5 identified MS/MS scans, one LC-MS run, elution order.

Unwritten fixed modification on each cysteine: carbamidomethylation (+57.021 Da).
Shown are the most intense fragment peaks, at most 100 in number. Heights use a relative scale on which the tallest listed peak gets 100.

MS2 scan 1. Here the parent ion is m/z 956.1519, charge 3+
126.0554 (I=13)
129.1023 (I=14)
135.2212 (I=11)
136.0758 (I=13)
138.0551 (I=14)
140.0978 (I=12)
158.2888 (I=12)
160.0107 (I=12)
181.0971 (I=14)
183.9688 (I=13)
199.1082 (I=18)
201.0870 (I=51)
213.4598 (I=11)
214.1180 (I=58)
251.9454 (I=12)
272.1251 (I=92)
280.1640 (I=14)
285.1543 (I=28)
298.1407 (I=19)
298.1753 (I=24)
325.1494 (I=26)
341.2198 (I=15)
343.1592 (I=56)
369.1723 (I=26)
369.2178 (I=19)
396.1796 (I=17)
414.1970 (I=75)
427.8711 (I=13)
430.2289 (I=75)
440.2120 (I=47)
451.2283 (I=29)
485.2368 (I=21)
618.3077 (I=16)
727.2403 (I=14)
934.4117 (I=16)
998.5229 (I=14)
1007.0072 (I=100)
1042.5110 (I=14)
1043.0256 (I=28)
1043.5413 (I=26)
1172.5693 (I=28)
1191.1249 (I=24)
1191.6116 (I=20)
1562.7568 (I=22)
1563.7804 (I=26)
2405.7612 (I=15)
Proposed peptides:
1) AEAAAAPTVAPGPAQPGHVSPTPATTSPGEK selected as M+1 | high, 90%
Share of listed intensity explained: 65%
Bond coverage: 11 of 30
Species: Homo sapiens
Measured neutral mass: 2865.434 Da (M+1 peak)
Fragment assignments:
y1-18	129.1023
internal-PT-18	181.0971
internal-PT	199.1082
b2	201.0870
internal-AAA	214.1180
b3	272.1251
internal-PTV-18	280.1640
internal-AAAA	285.1543
internal-PTV	298.1753
b4-18	325.1494
b4	343.1592
b5	414.1970
y4	430.2289
internal-PGPAQ	451.2283
b6	485.2368
y6	618.3077
y21(2+)	1007.0072
y22(2+)	1042.5110
y12	1172.5693
y25(2+)	1191.1249
y16	1562.7568

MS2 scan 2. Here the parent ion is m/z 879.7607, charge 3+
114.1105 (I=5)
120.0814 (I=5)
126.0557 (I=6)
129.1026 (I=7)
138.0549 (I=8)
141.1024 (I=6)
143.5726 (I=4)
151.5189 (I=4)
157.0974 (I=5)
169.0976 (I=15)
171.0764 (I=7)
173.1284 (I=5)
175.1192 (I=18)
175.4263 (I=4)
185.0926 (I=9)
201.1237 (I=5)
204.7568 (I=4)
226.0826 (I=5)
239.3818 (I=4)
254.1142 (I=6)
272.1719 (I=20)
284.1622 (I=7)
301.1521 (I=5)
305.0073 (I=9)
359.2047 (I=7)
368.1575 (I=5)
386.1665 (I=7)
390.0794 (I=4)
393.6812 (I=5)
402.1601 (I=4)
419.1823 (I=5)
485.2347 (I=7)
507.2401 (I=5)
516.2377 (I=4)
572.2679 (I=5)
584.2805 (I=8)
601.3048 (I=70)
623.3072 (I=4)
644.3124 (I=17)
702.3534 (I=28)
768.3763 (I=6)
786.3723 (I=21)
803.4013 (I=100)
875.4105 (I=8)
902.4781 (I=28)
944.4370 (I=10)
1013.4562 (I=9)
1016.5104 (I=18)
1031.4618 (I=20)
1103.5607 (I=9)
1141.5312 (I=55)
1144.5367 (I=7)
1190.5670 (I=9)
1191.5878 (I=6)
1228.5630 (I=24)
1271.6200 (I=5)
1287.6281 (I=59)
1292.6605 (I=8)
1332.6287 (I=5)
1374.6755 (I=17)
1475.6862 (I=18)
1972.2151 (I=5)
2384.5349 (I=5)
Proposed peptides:
1) APLSSSSSSASSITSPSSNVTTPNSQR | very high, 99%
Share of listed intensity explained: 66%
Bond coverage: 13 of 26
Species: Homo sapiens
Measured neutral mass: 2636.260 Da
Fragment assignments:
a2	141.1024
internal-SP-28	157.0974
b2	169.0976
internal-LS-28	173.1284
y1	175.1192
internal-SP	185.0926
internal-LS	201.1237
y5(2+)	301.1521
internal-PSSN	386.1665
internal-PSSNV	485.2347
y5-17	584.2805
y5	601.3048
y12(2+)	644.3124
y6	702.3534
b9-18	786.3723
y7	803.4013
b10	875.4105
y8	902.4781
b11-18	944.4370
y9	1016.5104
b12-18	1031.4618
y10	1103.5607
b13-18	1144.5367
y11	1190.5670
y12	1287.6281
b15-18	1332.6287
y13	1374.6755
y14	1475.6862

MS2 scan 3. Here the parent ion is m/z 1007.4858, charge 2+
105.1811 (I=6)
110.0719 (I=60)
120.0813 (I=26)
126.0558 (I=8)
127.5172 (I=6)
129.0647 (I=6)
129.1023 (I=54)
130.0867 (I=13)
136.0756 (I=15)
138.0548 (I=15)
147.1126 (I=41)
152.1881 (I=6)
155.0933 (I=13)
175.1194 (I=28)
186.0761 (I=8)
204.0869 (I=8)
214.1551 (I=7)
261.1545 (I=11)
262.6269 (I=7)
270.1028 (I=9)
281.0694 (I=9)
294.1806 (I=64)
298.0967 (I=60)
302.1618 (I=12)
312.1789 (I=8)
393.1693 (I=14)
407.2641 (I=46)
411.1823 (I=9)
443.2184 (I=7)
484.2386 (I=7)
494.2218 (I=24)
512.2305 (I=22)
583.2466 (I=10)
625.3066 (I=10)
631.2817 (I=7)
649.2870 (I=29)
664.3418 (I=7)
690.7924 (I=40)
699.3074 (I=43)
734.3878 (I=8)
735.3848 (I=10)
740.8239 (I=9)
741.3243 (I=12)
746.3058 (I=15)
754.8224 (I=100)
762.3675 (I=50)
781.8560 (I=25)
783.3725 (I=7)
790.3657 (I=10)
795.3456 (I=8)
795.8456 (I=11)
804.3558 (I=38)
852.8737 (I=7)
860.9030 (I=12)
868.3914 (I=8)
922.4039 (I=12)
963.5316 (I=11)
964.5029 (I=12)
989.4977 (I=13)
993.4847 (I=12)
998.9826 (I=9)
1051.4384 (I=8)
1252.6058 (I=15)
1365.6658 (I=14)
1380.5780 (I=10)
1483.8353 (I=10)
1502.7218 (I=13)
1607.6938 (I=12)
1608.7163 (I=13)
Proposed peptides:
1) HCLTHICQDTNQVLFK | very high, 99%
Share of listed intensity explained: 68%
Bond coverage: 13 of 15
Species: Homo sapiens
Measured neutral mass: 2012.957 Da
Fragment assignments:
imm(H)	110.0719
imm(F)	120.0813
y1-18	129.1023
y1-17	130.0867
y1	147.1126
a2	270.1028
y2	294.1806
b2	298.0967
b3-18	393.1693
y3	407.2641
b3	411.1823
b4-18	494.2218
b4	512.2305
b9(2+)	583.2466
b5-18	631.2817
b5	649.2870
b11(2+)	690.7924
b12-17(2+)	746.3058
b12(2+)	754.8224
b6	762.3675
b13-18(2+)	795.3456
b13-17(2+)	795.8456
b13(2+)	804.3558
b14(2+)	860.9030
b7	922.4039
y8	964.5029
precursor-17(2+)	998.9826
y10	1252.6058
y11	1365.6658
b11	1380.5780
y12	1502.7218
b13	1607.6938

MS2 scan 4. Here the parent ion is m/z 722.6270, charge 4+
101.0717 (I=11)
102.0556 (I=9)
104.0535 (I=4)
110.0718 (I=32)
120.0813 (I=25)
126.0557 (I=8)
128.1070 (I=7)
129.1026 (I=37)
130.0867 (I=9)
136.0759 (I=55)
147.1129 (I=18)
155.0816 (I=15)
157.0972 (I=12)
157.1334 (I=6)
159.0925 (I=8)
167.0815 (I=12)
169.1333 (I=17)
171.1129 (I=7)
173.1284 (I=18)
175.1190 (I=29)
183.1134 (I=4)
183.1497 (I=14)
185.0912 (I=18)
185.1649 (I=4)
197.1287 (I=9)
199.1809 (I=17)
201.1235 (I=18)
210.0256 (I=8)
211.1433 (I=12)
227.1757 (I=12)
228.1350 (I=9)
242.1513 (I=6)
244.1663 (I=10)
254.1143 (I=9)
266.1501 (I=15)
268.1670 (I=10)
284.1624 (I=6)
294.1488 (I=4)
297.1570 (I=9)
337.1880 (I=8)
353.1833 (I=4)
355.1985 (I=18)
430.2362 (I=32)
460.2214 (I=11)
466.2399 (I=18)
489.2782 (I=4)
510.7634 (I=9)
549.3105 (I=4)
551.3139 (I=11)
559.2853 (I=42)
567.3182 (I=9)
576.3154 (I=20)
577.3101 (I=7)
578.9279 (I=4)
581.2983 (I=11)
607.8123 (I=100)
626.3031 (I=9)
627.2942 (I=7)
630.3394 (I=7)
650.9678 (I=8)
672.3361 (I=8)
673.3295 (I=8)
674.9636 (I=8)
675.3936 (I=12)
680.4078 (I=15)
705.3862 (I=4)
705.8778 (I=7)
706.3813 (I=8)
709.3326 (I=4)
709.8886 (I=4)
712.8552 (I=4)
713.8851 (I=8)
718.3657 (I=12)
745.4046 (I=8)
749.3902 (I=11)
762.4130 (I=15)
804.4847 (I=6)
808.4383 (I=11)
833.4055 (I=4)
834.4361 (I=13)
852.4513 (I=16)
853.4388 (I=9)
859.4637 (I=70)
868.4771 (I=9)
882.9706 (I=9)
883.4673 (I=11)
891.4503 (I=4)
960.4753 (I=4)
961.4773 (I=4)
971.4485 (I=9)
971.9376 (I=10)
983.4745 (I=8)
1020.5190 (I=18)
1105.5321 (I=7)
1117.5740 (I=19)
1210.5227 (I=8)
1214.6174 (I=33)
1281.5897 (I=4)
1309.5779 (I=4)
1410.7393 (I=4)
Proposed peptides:
1) LPPASTPTSPSSPGLSPVPPPDKVDGFSR | high, 90%
Share of listed intensity explained: 38%
Bond coverage: 13 of 28
Species: Homo sapiens
Measured neutral mass: 2886.479 Da
Fragment assignments:
imm(F)	120.0813
y1	175.1190
a2	183.1497
b2	211.1433
internal-PPA	266.1501
internal-PGL	268.1670
internal-SPV	284.1624
internal-PPAS	353.1833
internal-SPGL	355.1985
y4	466.2399
y9(2+)	510.7634
b6-18	549.3105
y10(2+)	559.2853
b6	567.3182
y11(2+)	607.8123
y13(2+)	705.8778
y13(2+)+i	706.3813
precursor-17(4+)	718.3657
y14(2+)	749.3902
y7	808.4383
y16(2+)	834.4361
b9	852.4513
y17(2+)	882.9706
y17(2+)+i	883.4673
y19-17(2+)	961.4773
y9	1020.5190
b12-18	1105.5321
y10	1117.5740
y11	1214.6174
y13	1410.7393

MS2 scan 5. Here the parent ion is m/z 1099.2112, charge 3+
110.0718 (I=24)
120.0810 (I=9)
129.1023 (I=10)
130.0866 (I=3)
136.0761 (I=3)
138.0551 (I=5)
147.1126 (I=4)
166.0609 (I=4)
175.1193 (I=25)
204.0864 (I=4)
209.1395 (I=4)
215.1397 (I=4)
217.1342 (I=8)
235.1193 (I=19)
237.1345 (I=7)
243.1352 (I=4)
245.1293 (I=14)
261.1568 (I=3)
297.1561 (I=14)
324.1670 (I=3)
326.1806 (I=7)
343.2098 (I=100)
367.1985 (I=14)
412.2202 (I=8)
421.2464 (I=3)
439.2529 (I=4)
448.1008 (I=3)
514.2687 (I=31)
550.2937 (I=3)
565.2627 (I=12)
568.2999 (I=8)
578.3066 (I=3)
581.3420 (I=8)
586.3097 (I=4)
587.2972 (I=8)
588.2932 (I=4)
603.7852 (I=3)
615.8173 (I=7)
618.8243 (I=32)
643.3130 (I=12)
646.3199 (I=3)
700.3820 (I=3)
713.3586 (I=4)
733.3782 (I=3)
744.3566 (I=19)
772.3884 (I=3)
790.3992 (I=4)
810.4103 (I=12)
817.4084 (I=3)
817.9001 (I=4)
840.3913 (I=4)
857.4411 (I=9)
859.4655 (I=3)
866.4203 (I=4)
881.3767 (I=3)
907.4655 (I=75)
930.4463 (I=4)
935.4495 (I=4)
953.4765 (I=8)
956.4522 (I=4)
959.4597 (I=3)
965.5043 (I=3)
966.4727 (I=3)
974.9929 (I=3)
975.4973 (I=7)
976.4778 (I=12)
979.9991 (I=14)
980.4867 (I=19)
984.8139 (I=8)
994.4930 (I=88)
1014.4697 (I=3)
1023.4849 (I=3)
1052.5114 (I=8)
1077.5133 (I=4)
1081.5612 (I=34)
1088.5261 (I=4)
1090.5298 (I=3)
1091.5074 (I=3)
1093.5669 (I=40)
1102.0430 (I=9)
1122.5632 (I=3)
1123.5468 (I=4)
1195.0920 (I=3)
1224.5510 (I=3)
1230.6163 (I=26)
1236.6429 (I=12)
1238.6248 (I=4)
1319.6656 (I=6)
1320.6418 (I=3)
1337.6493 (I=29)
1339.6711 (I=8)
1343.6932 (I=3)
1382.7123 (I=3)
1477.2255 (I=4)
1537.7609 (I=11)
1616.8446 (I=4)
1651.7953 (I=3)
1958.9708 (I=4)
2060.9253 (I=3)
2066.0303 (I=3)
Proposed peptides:
1) FPVPHNGSSEATLPAQMSTLHVSPPPSADPAR | high, 90%
Share of listed intensity explained: 61%
Bond coverage: 16 of 31
Species: Homo sapiens
Measured neutral mass: 3294.612 Da
Fragment assignments:
imm(H)	110.0718
imm(F)	120.0810
y1	175.1193
internal-HV-28	209.1395
internal-TL	215.1397
a2	217.1342
internal-PH	235.1193
internal-HV	237.1345
b2	245.1293
internal-PAQ	297.1561
internal-HVS	324.1670
b3-18	326.1806
y3	343.2098
internal-PPPSAD	565.2627
b5	578.3066
b12-18(2+)	603.7852
y12(2+)	615.8173
y7	713.3586
b15-18(2+)	744.3566
y8	810.4103
b16(2+)	817.4084
y9	907.4655
y10-18	976.4778
y19(2+)	979.9991
y29(3+)	984.8139
y10	994.4930
y11	1093.5669
b21(2+)	1102.0430
y22(2+)	1122.5632
b23(2+)	1195.0920
b12	1224.5510
y12	1230.6163
b13-17	1320.6418
b13	1337.6493
y13	1343.6932
b29(2+)	1477.2255
y19	1958.9708
b20	2066.0303

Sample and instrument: The sample was taken from Homo sapiens. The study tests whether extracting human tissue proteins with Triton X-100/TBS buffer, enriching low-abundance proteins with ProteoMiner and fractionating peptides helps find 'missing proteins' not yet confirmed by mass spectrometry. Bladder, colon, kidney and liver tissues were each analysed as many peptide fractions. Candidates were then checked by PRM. Sample details: material: kidney tissue; method: LC-MS/MS, Q Exactive HF. enzyme=trypsin. Fragmentation mode: HCD.